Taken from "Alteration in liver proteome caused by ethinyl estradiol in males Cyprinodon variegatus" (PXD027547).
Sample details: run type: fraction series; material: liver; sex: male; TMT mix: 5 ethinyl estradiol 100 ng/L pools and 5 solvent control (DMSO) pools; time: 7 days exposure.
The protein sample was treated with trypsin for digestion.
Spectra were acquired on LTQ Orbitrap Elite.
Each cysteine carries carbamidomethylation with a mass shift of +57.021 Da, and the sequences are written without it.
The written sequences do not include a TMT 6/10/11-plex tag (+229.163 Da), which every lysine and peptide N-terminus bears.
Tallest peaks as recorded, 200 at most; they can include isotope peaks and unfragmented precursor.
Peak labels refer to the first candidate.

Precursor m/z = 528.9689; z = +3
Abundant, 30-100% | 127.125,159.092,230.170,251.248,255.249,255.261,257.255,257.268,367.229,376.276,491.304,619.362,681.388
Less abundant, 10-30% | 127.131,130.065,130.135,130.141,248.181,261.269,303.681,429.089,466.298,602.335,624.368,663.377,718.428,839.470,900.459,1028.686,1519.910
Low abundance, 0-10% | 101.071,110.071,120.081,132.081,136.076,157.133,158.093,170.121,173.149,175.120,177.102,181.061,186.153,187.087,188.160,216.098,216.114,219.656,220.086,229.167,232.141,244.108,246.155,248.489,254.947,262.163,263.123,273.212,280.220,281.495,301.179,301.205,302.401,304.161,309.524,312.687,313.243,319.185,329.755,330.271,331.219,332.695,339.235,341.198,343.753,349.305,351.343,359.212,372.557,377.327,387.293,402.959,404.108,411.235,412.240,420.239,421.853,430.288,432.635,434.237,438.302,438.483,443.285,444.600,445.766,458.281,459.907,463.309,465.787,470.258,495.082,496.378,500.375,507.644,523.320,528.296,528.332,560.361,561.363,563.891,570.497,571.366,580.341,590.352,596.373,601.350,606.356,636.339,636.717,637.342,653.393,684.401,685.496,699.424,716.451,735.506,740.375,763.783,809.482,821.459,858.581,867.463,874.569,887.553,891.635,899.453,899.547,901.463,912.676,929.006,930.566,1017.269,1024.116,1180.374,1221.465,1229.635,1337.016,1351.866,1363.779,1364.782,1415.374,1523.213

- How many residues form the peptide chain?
  10 amino acid residues.

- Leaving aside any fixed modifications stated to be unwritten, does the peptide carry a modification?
  No modifications to list.

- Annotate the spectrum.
  376.276 y1 +K, 491.304 y2 +D, 246.155 y2²⁺, 619.362 y3 +Q, 718.428 y4 +V, 367.229 b1 +H, 466.298 b2 +V, 523.320 b3 +G, 262.163 b3²⁺, 624.368 b4 +T, 312.687 b4²⁺, 681.388 b5 +G, 341.198 b5²⁺, 867.463 b6 +W, 434.237 b6²⁺, 601.350 y3-H2O, 602.335 y3-NH3, 301.179 y3-H2O²⁺, 606.356 b4-H2O, 303.681 b4-H2O²⁺, 663.377 b5-H2O, 339.235 a1, 438.302 a2, 596.373 a4, 653.393 a5, 839.470 a6, 216.098 internal-GTG, 101.071 Q immonium, 110.071 H immonium, 159.092 W immonium, 230.170 tag ion, 127.125 reporter, 127.131 reporter, 130.135 reporter, 130.141 reporter

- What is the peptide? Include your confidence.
  HVGTGWVQDK
Probability: 99%

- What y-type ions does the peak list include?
  y1, y2, y3 and y4.

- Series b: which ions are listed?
  b1, b2, b3, b4, b5 and b6.

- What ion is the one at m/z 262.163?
  The ion b3²⁺ accounts for m/z 262.163: the first 3 residues (HVG), charge 2+.

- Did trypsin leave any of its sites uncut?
  Missed sites: 0.